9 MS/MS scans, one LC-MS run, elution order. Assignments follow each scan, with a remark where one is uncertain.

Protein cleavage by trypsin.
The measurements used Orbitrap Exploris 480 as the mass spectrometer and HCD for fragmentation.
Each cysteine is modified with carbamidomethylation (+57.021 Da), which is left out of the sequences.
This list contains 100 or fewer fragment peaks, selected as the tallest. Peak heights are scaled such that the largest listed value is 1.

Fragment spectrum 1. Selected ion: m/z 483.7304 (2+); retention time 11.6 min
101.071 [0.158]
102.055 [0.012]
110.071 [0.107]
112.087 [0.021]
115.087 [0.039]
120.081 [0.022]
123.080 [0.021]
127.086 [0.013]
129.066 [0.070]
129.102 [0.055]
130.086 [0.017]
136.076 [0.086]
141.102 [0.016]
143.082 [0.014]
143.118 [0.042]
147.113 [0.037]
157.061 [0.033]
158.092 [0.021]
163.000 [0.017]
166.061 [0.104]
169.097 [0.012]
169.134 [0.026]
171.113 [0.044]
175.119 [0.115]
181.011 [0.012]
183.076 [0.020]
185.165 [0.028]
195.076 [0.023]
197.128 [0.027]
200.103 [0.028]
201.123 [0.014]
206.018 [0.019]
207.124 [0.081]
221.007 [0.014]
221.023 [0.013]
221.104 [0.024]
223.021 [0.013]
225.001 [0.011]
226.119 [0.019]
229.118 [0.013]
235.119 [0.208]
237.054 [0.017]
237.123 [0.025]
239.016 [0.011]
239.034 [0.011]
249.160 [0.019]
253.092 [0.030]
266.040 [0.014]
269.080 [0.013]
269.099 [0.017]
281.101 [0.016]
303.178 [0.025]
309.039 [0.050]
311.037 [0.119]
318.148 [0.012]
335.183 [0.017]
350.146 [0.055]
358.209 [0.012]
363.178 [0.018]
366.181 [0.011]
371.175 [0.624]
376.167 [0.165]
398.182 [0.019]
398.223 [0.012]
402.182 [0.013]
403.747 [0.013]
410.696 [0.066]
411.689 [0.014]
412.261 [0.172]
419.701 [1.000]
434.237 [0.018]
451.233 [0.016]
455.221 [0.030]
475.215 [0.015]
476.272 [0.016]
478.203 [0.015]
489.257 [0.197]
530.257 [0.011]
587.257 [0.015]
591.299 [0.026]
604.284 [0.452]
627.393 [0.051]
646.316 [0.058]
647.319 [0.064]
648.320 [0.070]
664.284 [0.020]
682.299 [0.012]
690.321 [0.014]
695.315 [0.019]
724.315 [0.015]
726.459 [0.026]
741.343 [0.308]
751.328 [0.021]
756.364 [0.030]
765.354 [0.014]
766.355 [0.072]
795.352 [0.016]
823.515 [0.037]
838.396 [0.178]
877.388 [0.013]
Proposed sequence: not identified

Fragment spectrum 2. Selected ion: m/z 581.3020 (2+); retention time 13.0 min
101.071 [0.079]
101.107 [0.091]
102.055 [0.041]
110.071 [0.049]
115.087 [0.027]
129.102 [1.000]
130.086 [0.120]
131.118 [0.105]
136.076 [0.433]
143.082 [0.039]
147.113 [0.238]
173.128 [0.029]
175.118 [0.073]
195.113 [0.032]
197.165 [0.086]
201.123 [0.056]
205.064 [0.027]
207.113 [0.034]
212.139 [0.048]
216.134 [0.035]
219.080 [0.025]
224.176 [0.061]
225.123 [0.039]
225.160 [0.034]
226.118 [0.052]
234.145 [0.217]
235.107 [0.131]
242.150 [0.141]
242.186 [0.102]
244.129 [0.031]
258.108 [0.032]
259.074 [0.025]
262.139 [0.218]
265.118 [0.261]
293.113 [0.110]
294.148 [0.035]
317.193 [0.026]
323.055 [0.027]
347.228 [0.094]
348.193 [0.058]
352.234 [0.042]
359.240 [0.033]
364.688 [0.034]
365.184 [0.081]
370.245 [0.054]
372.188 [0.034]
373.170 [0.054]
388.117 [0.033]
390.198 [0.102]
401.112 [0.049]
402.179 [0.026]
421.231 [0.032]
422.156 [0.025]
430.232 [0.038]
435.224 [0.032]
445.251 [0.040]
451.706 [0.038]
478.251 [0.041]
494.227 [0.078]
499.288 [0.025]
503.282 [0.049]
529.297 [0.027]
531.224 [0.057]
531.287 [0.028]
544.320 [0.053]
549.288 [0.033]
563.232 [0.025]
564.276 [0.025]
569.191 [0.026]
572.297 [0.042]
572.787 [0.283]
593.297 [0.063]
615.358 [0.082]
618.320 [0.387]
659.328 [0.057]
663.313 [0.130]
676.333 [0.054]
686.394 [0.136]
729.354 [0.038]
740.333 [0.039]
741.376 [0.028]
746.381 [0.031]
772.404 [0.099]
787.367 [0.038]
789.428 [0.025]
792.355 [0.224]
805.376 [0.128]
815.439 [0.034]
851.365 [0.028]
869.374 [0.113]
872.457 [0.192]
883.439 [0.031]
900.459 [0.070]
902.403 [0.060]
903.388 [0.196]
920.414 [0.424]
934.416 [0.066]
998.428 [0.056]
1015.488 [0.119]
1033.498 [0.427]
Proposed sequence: KIEEIETGDK (prob. 40%)
Assignments: 129.102 is y1-18, 1033.498 is y9, 920.414 is y8, 572.787 is precursor-17^2+, 147.113 is y1, 262.139 is y2, 903.388 is y8-17, 130.086 is y1-17, 1015.488 is b9, 242.186 is b2, 101.107 is a1, 900.459 is b8, 224.176 is b2-18, 902.403 is y8-18, 572.297 is precursor-18^2+, 102.055 is immonium E, 451.706 is y8-18^2+, 225.160 is b2-17, 883.439 is b8-17, 244.129 is y2-18

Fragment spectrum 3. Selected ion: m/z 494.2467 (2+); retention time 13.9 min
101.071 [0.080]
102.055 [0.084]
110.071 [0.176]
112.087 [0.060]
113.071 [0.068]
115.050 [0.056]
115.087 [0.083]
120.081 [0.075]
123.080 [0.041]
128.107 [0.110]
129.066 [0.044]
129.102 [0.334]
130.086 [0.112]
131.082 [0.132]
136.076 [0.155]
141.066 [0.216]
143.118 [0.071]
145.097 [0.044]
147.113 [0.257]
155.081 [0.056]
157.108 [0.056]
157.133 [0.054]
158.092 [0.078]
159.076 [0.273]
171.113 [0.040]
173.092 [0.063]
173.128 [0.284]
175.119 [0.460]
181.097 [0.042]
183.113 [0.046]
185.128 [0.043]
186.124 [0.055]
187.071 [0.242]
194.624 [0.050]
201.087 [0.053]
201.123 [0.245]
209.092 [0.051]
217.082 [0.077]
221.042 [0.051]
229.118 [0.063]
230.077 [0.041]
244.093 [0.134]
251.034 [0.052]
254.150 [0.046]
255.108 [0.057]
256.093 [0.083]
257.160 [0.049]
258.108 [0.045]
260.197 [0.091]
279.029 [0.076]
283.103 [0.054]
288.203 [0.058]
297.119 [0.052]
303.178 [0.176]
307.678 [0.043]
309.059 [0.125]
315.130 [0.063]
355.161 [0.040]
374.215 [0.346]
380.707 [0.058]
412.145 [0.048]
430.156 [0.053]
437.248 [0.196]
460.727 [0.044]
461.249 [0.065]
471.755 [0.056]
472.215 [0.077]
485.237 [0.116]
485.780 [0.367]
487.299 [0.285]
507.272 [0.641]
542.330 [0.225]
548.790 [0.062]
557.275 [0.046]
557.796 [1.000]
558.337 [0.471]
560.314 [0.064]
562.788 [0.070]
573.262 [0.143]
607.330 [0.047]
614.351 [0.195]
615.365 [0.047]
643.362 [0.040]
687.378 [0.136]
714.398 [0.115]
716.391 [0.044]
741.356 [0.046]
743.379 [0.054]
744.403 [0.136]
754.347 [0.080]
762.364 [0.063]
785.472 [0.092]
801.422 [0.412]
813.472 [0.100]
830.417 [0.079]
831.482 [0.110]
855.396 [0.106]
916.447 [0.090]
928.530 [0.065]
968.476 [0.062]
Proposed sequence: DQGELAQAR (prob. 75%)
Assignments: 558.337 is y5, 175.119 is y1, 374.215 is y3, 687.378 is y6, 744.403 is y7, 244.093 is b2, 485.237 is precursor-18^2+, 102.055 is immonium E, 101.071 is immonium Q, 158.092 is y1-17, 112.087 is immonium R-17, 157.108 is y1-18, 283.103 is b3-18, 430.156 is b4, 412.145 is b4-18

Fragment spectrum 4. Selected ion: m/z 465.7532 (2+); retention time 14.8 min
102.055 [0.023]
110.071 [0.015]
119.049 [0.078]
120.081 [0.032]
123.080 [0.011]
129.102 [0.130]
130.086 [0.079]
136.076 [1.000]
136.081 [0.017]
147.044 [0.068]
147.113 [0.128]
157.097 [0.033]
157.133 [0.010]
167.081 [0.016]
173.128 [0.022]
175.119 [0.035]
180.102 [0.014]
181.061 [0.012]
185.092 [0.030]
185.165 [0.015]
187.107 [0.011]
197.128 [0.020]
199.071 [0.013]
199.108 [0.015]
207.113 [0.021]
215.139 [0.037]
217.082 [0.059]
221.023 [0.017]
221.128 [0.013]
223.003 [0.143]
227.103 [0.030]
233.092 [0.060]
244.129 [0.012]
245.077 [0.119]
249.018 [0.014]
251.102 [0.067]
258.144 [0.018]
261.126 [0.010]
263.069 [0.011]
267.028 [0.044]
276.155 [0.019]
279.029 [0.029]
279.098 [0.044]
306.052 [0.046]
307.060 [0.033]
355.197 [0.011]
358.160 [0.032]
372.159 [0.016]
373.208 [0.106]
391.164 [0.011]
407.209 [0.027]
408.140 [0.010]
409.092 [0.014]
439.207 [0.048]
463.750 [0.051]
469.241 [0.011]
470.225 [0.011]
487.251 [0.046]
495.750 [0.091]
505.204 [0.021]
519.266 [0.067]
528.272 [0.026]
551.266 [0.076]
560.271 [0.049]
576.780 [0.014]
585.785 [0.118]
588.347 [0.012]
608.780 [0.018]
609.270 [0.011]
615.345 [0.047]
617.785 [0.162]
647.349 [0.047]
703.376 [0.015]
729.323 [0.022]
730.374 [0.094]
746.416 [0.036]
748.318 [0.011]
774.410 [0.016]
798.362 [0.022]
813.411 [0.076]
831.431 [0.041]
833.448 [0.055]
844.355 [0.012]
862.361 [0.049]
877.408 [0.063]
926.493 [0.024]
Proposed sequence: VGADTQLAR (prob. 75%); PSLGGRESK (prob. 10%)
Different peptides fit this precursor.
Assignments, assuming the first: 129.102 is a2, 831.431 is y8, 175.119 is y1, 157.097 is b2, 774.410 is y7, 703.376 is y6, 588.347 is y5
Probably co-isolated: YDELM[Oxidation]DKNPEK (3+, m/z 466.55): 147.113 is y1, 276.155 is y2, 279.098 is b2, 373.208 is y3, 408.140 is b3, 487.251 is y4, 615.345 is y5, 730.374 is y6, 877.408 is y7

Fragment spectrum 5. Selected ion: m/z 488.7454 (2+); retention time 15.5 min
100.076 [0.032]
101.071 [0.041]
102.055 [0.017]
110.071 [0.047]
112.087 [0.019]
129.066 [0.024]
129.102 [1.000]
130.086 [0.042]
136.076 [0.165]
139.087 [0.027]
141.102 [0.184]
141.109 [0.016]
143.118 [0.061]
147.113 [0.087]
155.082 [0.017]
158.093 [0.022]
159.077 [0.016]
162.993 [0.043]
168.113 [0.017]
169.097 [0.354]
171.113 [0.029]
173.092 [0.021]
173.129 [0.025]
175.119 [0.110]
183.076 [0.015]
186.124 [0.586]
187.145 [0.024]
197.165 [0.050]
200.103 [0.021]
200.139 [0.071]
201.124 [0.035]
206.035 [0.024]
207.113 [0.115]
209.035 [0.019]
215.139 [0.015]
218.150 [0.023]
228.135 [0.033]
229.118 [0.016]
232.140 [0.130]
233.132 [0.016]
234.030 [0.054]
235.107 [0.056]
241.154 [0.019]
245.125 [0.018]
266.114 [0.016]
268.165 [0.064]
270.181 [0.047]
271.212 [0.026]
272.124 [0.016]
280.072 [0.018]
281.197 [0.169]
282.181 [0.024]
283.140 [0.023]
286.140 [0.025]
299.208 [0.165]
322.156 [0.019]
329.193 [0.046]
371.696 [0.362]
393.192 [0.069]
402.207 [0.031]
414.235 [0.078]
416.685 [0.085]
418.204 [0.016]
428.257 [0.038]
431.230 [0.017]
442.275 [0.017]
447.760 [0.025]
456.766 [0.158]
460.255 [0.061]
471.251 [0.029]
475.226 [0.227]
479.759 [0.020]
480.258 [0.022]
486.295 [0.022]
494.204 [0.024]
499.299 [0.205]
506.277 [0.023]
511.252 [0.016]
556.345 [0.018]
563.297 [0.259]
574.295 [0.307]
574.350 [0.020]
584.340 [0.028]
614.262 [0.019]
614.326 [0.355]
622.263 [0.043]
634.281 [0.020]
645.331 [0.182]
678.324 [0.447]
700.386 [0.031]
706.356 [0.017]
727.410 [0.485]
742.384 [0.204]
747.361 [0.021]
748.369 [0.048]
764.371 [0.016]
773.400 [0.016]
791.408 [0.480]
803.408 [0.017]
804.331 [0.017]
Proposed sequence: YAPAVGADGR (prob. 95%)
Calculated mass: 975.4774 Da
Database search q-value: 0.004
Assignments: 371.696 is y8^2+, 574.295 is y6, 475.226 is y5, 742.384 is y8, 645.331 is y7, 136.076 is immonium Y, 232.140 is y2, 207.113 is a2, 175.119 is y1, 268.165 is int PAV, 235.107 is b2, 228.135 is int AVG, 158.093 is y1-17, 112.087 is immonium R-17, 418.204 is y4, 511.252 is int PAVGAD
Probably co-isolated: GKLDGIAM[Oxidation]R (2+, m/z 488.77): 186.124 is b2, 299.208 is b3, 322.156 is y2, 393.192 is y3, 414.235 is b4, 506.277 is y4, 563.297 is y5, 584.340 is b6, 678.324 is y6, 791.408 is y7

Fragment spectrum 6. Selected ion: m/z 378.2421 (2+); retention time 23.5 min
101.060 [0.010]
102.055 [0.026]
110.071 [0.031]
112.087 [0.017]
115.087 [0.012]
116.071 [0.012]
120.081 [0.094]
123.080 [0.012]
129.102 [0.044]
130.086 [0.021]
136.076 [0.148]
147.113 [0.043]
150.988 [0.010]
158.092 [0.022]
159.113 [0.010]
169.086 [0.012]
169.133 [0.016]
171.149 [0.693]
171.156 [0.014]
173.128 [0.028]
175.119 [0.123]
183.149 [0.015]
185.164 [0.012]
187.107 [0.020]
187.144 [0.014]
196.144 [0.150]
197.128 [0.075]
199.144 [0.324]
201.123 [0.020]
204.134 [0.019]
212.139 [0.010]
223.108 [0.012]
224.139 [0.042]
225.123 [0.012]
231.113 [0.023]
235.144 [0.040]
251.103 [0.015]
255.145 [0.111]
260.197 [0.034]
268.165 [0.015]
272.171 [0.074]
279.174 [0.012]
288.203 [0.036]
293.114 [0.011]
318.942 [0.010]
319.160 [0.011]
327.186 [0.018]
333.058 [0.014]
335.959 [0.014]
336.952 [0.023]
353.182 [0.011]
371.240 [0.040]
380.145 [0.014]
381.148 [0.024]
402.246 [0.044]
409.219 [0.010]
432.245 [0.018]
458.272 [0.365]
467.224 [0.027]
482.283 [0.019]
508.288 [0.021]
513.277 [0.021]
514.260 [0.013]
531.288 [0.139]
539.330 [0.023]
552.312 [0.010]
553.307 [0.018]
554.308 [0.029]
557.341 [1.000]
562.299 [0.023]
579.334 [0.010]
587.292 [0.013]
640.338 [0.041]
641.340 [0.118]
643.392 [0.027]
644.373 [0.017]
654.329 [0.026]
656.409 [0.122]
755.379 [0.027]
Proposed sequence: VVVSVPR (prob. 95%)
Calculated mass: 754.4701 Da
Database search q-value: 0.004
Assignments: 557.341 is y5, 171.149 is a2, 458.272 is y4, 199.144 is b2, 175.119 is y1, 656.409 is y6, 255.145 is y2-17, 197.128 is int VP, 272.171 is y2, 371.240 is y3, 539.330 is y5-18, 158.092 is y1-17, 187.107 is int VS, 112.087 is immonium R-17, 169.133 is int VP-28, 279.174 is y5^2+, 159.113 is int VS-28

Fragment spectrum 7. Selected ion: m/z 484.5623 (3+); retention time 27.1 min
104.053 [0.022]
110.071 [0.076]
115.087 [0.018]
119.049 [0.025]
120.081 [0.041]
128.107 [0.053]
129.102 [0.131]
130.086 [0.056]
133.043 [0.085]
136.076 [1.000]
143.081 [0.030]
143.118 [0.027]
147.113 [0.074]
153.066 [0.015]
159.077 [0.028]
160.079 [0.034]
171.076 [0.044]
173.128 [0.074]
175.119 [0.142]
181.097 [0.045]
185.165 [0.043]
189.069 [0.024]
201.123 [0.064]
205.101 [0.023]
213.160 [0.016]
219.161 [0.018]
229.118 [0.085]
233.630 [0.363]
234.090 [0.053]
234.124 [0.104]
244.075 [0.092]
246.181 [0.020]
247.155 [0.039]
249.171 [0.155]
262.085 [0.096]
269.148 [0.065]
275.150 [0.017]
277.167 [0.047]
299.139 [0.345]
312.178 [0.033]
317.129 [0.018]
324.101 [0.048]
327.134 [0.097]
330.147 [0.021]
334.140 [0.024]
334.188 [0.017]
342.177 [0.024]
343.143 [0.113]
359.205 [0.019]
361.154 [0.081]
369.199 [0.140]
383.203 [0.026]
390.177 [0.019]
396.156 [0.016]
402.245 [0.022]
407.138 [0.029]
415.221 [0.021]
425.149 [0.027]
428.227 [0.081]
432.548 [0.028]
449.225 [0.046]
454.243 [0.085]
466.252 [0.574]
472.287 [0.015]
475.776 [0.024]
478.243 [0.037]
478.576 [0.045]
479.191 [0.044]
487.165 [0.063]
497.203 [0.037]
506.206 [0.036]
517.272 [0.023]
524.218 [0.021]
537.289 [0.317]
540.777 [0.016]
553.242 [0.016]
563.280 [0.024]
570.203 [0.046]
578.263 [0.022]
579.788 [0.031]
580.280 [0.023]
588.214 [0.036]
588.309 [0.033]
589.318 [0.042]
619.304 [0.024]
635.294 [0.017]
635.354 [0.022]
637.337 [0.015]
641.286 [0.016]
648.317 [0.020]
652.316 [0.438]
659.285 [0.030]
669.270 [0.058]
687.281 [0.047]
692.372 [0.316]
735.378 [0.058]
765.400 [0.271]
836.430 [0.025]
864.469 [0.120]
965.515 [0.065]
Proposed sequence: not identified

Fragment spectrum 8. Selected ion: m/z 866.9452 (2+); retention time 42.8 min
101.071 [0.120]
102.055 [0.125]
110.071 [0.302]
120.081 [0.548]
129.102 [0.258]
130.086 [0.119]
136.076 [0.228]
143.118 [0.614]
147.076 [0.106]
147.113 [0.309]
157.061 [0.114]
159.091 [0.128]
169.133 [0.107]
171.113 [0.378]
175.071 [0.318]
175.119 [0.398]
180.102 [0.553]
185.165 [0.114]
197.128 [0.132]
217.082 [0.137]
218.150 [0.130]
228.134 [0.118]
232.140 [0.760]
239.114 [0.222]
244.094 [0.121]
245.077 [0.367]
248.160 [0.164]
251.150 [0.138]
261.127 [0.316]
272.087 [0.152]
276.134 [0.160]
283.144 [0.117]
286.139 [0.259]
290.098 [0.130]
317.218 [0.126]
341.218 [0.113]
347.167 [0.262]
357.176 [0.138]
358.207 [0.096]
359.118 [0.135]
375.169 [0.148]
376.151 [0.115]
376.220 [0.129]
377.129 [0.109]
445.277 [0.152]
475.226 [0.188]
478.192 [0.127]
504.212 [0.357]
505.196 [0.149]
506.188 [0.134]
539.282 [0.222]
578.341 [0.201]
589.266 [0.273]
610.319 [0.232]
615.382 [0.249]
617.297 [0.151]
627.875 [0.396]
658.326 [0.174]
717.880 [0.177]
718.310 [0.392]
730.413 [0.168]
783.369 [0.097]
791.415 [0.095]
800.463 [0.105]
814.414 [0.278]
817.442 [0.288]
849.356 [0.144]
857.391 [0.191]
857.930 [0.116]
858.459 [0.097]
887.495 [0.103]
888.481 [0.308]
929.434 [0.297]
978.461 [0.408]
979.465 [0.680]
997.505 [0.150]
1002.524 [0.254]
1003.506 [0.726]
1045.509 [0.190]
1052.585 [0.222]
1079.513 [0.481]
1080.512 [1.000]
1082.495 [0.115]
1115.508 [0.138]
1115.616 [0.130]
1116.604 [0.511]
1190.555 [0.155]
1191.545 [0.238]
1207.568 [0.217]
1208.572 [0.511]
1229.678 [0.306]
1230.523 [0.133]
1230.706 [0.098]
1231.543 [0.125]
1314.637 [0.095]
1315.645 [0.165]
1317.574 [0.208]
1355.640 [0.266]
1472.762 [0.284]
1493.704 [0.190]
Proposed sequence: not identified
Some peaks fit a peptide that may have been co-isolated: LM[Oxidation]NELLDASNGLGAAVK (2+, m/z 866.45): 147.113 is y1, 261.127 is b2, 317.218 is y3, 375.169 is b3, 445.277 is y5, 504.212 is b4, 615.382 is y7, 617.297 is b5, 887.495 is y10, 1002.524 is y11

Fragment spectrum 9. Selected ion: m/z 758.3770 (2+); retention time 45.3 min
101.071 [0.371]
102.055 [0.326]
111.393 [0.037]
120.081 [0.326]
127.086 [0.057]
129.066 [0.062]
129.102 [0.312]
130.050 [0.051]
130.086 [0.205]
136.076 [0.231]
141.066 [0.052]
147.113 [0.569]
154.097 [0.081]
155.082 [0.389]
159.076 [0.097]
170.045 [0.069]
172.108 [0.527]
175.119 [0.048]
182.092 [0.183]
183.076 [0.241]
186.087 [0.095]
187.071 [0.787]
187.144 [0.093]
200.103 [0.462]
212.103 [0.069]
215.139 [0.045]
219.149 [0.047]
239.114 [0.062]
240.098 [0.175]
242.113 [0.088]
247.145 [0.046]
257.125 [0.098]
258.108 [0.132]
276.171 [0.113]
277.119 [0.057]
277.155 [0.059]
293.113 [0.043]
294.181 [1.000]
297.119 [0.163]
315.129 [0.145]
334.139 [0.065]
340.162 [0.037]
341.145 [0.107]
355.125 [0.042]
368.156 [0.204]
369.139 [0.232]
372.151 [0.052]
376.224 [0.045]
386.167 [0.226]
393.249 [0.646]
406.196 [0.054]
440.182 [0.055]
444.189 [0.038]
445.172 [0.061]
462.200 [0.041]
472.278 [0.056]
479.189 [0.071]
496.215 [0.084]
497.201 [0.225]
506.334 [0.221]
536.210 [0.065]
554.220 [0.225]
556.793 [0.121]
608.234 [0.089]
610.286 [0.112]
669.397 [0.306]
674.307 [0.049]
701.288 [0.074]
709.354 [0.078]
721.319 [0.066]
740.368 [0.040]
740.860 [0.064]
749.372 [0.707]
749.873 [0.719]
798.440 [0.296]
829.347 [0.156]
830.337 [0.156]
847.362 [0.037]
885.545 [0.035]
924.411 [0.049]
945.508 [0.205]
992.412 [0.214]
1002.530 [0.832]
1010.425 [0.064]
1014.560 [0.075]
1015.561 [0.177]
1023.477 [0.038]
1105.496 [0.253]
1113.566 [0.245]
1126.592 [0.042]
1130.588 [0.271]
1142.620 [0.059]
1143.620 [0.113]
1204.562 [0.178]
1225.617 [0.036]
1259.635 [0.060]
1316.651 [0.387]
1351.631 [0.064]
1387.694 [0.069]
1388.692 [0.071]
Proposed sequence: none found